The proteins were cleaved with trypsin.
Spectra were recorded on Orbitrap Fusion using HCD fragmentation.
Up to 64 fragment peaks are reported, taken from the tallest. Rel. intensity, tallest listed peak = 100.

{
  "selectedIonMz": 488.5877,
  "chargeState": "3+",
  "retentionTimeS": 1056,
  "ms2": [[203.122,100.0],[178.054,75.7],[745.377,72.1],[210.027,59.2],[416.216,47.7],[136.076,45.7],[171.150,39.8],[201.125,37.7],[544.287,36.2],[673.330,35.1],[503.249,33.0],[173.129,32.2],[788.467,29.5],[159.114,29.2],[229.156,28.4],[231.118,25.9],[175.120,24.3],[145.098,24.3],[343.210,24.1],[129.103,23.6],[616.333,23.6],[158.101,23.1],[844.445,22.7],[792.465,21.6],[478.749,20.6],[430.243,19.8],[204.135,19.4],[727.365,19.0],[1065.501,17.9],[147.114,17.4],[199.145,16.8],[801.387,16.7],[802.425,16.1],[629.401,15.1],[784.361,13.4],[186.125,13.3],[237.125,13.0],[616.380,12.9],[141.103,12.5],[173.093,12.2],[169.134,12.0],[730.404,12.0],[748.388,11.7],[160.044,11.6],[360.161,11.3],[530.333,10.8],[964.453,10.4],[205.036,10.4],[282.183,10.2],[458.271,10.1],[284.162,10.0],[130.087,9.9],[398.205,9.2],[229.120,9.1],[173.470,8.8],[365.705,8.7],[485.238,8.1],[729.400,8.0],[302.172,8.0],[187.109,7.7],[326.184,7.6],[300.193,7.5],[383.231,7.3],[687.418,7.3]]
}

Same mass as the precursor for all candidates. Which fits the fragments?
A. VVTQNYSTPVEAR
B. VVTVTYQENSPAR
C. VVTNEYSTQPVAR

B = VVTVTYQENSPAR.

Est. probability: 0.99
Fragment annotation: y1 (175.120) | y3 (343.210) | y4 (430.243) | y5 (544.287) | y6 (673.330) | y7 (801.387) | y8 (964.453) | y9 (1065.501) | b2 (199.145) | b3 (300.193) | y3-NH3 (326.184) | y7-NH3 (784.361) | b3-H2O (282.183) | a2 (171.150) | internal TVT-H2O (284.162) | internal TVT (302.172) | imm(Y) (136.076)